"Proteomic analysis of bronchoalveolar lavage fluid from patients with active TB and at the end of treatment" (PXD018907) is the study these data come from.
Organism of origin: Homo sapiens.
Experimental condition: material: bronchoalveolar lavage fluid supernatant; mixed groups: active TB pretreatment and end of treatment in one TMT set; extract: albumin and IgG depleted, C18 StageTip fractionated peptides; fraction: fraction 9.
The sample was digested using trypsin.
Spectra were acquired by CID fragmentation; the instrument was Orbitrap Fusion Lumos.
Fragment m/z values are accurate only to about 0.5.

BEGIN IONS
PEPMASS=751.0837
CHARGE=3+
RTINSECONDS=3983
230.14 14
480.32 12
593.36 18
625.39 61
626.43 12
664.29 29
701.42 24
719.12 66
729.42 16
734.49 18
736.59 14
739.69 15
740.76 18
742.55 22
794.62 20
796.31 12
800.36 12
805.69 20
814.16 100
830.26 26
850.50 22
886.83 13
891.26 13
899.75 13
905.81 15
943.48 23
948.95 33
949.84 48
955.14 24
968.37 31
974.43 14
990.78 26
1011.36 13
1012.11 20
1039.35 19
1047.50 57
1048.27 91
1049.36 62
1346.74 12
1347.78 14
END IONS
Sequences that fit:
1) [TMT6plex]-SYLAWYQQK[TMT6plex]PGQAPR (99%)
PTMs: a TMT 6/10/11-plex tag on the N-terminus and a TMT 6/10/11-plex tag on K9
Molecular formula: C99[13C]8H161N25[15N]2O26
Calculated monoisotopic mass: 2250.2315 Da
Precursor mass error: -1.0 ppm
Matched intensity: 41%
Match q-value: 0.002
Observed mass: 2250.229 Da
Order not fixed by the main ion series: Y6-K9, P10-G11
Peak labels: y6 = 625.39; y10²⁺ = 701.42; y11²⁺ +W = 794.62; y12²⁺ +A = 830.26; y13²⁺ +L = 886.83; y14²⁺ +Y = 968.37; b2 +[TMT6plex]-SY = 480.32; b3 +L = 593.36; b4 +A = 664.29; b5 +W = 850.50; b9²⁺ = 814.16; b11²⁺ +PG = 891.26; b12²⁺ +Q = 955.14; b13²⁺ +A = 990.78; b14²⁺ +P = 1039.35; y6 iso1 = 626.43